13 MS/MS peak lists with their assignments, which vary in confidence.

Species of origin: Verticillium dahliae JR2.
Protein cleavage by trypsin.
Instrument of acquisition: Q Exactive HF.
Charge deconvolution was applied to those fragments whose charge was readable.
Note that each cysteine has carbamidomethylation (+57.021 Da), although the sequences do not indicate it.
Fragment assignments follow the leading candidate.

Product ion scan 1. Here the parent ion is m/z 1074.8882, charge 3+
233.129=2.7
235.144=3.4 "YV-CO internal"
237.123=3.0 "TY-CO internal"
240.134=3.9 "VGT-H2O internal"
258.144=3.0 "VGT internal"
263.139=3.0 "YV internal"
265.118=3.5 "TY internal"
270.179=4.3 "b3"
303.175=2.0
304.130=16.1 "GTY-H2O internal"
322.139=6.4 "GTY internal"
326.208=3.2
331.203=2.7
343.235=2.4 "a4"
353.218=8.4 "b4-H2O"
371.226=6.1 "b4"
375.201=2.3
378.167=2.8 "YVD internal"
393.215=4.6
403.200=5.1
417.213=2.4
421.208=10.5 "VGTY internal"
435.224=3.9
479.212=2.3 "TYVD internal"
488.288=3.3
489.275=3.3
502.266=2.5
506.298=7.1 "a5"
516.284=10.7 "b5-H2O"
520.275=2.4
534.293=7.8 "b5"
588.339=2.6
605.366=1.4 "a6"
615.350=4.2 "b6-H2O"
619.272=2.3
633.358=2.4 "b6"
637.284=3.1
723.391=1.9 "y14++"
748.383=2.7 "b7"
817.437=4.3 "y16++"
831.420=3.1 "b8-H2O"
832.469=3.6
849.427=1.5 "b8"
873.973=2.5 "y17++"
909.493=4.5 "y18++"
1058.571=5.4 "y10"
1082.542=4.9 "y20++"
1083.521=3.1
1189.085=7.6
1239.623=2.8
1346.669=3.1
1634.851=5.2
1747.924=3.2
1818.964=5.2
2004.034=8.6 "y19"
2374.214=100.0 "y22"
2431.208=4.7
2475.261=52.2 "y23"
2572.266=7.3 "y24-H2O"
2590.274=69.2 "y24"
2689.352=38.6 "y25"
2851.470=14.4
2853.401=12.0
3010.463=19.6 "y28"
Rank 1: LVGTYVDTPLCWAISTGSSRPEIASVSSLR
Confidence: fairly high

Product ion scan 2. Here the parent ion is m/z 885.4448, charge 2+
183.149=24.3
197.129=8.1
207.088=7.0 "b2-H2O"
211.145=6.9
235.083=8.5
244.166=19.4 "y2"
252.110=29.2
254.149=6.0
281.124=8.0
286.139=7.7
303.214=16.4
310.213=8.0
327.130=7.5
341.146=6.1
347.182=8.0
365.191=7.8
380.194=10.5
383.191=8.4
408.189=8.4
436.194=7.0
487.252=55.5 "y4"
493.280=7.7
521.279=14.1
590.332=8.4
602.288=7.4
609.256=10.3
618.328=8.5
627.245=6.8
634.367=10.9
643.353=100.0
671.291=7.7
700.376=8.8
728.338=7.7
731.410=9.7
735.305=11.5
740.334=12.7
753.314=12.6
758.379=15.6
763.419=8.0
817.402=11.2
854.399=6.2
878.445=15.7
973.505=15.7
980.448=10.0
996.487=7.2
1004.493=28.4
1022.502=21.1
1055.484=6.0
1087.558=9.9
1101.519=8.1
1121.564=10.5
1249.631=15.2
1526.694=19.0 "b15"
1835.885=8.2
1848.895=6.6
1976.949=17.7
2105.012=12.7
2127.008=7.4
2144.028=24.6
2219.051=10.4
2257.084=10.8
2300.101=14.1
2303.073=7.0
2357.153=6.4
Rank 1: SHQGPPPPPPPHGENPK
Confidence: low

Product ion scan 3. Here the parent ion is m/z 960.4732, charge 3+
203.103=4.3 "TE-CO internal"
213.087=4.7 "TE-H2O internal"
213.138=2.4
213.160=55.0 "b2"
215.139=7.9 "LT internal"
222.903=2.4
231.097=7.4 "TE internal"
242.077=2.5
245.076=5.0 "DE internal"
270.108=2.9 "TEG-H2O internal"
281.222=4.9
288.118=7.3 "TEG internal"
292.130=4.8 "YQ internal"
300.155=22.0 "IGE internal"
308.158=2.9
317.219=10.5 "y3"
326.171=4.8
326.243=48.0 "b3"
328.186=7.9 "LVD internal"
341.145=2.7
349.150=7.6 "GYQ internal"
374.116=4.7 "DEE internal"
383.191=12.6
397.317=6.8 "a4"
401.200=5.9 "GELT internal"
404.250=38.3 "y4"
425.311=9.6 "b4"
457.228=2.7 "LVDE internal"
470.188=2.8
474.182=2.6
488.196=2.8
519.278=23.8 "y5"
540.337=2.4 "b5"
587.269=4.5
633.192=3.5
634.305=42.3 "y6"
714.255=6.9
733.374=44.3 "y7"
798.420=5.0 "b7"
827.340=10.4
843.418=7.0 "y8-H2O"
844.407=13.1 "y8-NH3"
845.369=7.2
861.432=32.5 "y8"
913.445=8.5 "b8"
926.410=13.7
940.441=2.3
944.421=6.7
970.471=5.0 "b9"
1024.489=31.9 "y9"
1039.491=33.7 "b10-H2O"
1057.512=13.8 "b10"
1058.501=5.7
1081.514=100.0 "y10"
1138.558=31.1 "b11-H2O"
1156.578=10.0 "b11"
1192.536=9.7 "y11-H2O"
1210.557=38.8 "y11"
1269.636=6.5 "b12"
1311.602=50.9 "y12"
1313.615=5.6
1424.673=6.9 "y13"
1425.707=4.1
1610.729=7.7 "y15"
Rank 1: IVLVDEEDGSVIGELTEGYQVDDSGIK
Confidence: high

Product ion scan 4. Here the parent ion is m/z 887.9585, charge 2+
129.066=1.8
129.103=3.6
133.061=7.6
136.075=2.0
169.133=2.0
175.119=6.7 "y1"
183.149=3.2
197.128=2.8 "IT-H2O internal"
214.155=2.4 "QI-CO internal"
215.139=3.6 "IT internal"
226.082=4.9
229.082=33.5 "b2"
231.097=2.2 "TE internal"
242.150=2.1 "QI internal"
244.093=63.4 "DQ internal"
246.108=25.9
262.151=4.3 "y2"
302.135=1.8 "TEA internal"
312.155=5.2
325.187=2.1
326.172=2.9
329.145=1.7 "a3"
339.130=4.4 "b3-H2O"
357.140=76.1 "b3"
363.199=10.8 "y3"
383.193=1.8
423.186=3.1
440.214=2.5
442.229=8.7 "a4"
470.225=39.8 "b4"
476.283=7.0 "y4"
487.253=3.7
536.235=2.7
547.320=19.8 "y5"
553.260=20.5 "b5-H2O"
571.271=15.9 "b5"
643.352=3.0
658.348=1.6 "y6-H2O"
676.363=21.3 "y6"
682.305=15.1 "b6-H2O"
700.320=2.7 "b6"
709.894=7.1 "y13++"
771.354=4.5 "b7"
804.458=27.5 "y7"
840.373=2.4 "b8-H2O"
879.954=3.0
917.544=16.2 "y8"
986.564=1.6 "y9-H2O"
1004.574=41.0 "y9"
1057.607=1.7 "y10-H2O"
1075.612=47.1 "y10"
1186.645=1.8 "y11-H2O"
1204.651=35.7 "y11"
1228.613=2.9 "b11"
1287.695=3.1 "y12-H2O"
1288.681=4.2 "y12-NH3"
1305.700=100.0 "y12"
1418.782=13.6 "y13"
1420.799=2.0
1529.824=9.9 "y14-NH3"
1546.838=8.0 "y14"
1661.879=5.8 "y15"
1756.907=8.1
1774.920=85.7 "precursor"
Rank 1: (ac)-ADQITEASLKEALTSR
Confidence: high

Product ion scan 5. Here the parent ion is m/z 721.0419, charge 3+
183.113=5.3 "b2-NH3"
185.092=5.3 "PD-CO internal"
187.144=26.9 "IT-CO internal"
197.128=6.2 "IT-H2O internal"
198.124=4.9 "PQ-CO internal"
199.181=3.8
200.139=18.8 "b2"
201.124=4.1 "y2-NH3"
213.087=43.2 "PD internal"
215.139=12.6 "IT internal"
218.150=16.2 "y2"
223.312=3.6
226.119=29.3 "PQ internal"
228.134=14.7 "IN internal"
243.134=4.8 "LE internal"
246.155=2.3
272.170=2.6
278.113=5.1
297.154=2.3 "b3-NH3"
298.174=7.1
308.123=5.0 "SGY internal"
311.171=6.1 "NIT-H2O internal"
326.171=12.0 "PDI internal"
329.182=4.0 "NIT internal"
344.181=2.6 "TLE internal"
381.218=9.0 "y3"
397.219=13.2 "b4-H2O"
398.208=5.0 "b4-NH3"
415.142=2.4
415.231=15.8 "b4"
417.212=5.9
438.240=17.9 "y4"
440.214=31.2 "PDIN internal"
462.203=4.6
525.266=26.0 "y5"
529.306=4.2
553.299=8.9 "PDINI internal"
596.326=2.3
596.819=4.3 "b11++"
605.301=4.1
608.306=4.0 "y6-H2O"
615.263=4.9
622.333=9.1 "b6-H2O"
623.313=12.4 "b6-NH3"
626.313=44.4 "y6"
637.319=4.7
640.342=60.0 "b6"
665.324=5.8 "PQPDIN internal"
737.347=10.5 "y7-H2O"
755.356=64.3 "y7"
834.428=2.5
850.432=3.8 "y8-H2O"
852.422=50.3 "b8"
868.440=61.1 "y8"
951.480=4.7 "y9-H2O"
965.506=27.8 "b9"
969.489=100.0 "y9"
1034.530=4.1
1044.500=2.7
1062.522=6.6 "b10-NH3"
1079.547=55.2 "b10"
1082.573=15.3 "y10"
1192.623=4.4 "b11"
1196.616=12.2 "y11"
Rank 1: KANTPQPDINITLETSGYAK
Confidence: high

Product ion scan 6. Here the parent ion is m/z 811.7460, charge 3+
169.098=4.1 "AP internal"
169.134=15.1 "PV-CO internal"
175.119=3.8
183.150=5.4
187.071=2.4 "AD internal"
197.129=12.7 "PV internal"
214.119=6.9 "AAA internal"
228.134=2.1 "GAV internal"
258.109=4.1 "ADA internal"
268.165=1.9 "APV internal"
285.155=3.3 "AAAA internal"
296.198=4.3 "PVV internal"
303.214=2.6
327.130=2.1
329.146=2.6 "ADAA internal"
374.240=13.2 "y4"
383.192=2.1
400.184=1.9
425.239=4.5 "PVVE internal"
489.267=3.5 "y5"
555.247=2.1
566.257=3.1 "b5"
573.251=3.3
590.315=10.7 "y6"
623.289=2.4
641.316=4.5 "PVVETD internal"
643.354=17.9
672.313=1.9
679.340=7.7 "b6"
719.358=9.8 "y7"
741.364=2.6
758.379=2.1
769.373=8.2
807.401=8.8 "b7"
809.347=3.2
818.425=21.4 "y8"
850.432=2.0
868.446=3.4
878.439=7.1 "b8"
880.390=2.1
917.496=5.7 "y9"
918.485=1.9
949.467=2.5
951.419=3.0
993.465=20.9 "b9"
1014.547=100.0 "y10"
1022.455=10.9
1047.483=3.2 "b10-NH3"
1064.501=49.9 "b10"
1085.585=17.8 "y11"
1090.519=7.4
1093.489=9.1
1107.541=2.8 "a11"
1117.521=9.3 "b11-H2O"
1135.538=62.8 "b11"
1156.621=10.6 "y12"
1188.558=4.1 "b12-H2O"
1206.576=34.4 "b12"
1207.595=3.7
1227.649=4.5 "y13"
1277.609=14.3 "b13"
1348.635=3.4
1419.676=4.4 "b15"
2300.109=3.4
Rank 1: ALDEHIQADAAAAAAPVVETDGAVK
Confidence: high

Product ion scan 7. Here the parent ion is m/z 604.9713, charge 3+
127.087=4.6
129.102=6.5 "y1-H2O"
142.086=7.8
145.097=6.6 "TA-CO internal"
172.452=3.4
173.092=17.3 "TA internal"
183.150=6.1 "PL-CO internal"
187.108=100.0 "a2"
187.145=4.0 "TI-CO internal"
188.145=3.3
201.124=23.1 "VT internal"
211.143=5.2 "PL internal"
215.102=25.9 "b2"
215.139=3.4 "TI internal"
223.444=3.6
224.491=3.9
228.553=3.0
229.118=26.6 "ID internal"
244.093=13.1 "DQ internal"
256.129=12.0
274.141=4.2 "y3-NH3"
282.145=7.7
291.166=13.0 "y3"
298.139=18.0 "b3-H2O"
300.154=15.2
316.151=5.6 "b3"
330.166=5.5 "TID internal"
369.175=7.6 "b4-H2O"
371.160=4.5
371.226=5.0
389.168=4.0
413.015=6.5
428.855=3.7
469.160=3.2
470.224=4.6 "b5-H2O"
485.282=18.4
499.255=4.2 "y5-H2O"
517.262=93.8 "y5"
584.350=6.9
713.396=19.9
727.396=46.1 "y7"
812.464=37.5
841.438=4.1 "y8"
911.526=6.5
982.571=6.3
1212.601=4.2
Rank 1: DVTATIDQQNPLPEGSK
Confidence: fairly high

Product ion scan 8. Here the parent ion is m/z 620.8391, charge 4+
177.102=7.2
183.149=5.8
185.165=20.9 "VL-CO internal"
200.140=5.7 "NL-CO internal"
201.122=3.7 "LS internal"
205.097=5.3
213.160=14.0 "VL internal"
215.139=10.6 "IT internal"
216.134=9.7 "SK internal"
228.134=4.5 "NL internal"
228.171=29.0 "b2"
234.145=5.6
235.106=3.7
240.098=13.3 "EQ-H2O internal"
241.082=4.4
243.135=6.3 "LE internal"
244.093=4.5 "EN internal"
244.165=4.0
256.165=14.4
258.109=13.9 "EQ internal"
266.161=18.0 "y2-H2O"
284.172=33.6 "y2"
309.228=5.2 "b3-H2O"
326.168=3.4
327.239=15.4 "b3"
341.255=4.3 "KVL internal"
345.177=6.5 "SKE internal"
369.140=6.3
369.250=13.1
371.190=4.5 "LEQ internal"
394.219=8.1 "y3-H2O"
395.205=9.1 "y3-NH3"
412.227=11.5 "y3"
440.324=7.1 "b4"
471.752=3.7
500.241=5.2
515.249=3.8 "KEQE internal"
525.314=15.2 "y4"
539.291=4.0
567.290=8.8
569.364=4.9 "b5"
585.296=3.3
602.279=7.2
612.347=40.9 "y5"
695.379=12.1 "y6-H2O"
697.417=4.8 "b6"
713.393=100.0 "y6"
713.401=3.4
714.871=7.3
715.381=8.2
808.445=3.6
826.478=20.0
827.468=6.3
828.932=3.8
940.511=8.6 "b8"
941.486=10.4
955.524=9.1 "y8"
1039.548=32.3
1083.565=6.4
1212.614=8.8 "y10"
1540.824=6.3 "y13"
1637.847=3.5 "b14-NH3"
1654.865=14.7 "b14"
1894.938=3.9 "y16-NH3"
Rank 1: VKVLEQENLSKEQEITSLQHK
Confidence: high

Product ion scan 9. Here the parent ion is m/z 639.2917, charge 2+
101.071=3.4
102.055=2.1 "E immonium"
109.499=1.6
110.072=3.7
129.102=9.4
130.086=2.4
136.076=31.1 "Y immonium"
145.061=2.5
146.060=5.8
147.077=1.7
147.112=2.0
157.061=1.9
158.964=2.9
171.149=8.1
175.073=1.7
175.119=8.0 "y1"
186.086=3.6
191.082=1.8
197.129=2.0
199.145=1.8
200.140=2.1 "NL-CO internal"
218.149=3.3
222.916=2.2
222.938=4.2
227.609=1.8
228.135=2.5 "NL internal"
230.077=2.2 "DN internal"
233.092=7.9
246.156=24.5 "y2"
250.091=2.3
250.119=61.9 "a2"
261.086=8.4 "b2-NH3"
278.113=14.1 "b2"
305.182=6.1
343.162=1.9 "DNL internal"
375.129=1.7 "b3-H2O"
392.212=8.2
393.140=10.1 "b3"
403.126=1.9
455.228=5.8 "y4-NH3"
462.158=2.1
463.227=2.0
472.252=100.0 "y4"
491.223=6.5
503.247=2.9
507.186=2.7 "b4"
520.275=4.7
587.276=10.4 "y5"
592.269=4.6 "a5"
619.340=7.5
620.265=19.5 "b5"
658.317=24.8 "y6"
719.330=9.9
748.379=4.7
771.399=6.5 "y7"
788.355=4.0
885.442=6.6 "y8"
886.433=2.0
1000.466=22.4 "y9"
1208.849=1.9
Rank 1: NYDNLADPEAR
Confidence: high

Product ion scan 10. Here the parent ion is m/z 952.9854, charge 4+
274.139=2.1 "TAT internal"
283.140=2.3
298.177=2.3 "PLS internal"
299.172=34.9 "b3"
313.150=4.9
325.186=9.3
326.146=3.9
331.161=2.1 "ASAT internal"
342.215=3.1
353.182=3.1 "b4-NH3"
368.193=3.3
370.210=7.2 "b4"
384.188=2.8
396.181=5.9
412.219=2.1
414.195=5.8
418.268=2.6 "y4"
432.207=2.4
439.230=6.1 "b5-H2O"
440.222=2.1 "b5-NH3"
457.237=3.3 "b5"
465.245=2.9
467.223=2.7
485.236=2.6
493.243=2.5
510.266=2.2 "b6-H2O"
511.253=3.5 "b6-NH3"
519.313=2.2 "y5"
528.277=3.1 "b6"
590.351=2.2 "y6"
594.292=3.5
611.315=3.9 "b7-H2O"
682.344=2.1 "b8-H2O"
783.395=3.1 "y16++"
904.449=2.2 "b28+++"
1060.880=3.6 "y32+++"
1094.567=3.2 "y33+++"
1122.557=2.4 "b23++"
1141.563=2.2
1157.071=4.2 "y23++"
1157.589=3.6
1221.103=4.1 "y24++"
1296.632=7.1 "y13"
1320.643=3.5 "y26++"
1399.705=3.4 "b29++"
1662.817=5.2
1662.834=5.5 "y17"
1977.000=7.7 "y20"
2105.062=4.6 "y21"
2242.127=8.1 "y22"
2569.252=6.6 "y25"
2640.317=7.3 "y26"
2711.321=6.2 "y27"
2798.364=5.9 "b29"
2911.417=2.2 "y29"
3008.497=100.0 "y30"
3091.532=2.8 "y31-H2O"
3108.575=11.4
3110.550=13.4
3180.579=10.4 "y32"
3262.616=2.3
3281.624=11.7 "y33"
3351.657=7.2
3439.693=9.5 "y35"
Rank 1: LNAASATATPLSAAQQAHQASRPPATPTSNSGYATSALK
Confidence: high

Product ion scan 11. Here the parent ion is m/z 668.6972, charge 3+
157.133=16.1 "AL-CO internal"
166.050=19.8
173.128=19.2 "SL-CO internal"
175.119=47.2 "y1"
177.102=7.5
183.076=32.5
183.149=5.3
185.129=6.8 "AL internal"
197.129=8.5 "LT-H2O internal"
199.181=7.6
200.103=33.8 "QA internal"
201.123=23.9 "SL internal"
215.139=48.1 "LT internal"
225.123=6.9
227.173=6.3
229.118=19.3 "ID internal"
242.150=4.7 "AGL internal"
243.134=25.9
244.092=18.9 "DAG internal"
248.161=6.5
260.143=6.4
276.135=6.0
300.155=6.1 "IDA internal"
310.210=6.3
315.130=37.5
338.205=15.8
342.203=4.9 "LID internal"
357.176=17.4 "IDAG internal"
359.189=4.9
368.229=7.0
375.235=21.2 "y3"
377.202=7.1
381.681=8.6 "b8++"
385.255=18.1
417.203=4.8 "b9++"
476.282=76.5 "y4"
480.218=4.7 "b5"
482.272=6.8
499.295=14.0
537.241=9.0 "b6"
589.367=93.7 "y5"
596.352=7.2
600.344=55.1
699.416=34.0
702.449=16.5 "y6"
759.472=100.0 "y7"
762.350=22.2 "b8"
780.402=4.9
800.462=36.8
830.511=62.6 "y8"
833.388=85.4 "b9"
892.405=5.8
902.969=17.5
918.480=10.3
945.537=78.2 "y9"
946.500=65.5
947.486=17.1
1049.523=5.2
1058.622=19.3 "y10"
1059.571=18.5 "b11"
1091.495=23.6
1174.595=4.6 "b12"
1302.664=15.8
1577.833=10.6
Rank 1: AGVDHGPQALIDAGLLTSLR
Confidence: high

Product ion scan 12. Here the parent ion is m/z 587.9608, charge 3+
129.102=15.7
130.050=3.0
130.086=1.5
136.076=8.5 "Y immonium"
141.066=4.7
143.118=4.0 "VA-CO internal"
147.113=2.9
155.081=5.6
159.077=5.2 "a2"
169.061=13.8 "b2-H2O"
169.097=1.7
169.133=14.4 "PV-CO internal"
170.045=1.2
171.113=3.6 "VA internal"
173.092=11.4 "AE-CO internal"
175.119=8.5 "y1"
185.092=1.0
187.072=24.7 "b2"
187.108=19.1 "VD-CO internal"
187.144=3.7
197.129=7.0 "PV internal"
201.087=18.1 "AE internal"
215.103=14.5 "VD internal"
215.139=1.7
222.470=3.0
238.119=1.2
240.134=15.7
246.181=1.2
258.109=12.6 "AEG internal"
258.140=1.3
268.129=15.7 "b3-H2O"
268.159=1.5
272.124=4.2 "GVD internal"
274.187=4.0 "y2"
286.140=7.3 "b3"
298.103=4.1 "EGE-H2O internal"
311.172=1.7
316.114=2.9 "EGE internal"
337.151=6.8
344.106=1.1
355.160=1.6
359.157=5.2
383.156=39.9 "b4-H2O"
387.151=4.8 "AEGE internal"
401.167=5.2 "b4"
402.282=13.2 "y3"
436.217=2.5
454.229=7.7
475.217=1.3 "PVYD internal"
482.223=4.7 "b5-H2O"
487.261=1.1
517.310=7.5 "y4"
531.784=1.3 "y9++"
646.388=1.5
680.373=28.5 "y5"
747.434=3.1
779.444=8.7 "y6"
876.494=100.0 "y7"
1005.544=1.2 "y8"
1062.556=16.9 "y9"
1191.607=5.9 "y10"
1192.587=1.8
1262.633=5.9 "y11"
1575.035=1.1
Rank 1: EGVDVAEGEPVYDKVR
Confidence: high

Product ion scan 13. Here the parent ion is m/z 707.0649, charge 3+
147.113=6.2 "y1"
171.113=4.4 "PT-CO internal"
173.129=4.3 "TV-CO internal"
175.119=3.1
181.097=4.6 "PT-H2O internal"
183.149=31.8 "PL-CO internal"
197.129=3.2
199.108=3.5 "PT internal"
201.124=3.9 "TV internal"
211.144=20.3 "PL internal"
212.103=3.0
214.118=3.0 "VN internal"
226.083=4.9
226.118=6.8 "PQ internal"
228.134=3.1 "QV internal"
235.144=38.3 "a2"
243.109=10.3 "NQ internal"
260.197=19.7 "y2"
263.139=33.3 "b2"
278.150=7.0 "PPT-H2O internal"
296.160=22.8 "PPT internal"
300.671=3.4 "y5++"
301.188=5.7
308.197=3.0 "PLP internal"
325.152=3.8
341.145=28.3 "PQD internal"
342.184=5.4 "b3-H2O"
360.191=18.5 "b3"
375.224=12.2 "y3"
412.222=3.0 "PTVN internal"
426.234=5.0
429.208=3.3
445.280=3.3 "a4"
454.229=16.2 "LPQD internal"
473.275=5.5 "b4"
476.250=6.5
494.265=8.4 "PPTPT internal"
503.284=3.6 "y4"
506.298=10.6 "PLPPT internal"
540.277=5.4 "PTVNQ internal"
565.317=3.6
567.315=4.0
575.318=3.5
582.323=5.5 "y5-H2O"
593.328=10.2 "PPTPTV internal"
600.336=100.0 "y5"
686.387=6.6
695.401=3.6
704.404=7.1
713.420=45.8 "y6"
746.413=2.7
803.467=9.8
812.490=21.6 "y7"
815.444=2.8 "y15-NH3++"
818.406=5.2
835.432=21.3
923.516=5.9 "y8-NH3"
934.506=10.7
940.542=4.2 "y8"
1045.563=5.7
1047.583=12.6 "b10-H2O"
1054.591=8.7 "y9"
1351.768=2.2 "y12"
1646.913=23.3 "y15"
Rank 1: VYPLPPTPTVNQVLPQDLK
Confidence: high